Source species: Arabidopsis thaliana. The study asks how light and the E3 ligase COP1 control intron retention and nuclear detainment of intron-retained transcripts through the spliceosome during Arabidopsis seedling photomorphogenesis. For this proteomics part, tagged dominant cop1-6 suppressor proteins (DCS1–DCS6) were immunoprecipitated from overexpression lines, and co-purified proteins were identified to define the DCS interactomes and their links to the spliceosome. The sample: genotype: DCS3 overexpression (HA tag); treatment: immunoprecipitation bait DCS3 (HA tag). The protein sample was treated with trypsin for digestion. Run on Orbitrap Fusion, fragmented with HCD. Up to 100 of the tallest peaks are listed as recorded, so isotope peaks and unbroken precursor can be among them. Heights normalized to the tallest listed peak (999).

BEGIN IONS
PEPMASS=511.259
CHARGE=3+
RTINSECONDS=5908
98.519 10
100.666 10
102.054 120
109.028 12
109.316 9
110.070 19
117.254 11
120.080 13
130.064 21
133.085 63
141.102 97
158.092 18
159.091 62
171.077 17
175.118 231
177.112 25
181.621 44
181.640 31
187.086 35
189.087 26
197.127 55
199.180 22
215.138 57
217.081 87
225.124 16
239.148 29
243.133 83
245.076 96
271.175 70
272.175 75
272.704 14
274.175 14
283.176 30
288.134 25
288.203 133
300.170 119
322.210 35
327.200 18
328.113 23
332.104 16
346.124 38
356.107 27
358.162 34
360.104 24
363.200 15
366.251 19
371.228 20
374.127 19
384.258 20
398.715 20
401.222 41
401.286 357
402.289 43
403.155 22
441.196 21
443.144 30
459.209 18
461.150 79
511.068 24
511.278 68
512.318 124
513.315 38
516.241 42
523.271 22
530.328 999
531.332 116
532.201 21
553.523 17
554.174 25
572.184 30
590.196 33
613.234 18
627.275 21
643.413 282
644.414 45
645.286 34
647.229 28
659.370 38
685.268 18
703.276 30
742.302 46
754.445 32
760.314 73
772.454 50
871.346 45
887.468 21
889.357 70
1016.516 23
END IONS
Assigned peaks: 175.118 y1+, 288.203 y2+, 401.286 y3+, 530.328 y4+, 643.413 y5+, 322.210 y5++, 772.454 y6+, 1016.516 y8+, 300.170 b2+, 401.222 b3+, 516.241 b4+, 645.286 b5+, 760.314 b6+, 889.357 b7+, 158.092 y1-NH3+, 271.175 y2-NH3+, 384.258 y3-NH3+, 512.318 y4-H2O+, 754.445 y6-H2O+, 627.275 b5-H2O+, 742.302 b6-H2O+, 871.346 b7-H2O+, 272.175 a2+, 189.087 internal TD-CO, 215.138 internal EI-CO, 217.081 internal TD, 225.124 internal EI-H2O, 243.133 internal EI, 245.076 internal DE, 288.134 internal WT, 328.113 internal TDE-H2O, 346.124 internal TDE, 358.162 internal DEI, 360.104 internal DED, 461.150 internal TDED, 532.201 internal WTDE, 102.054 imm(E), 159.091 imm(W), 402.289 y3+ isotope, 531.332 y4+ isotope, 644.414 y5+ isotope
Likeliest peptide: LWTDEDEIELLR - 99%
Modified residues: none
Explained intensity: 76%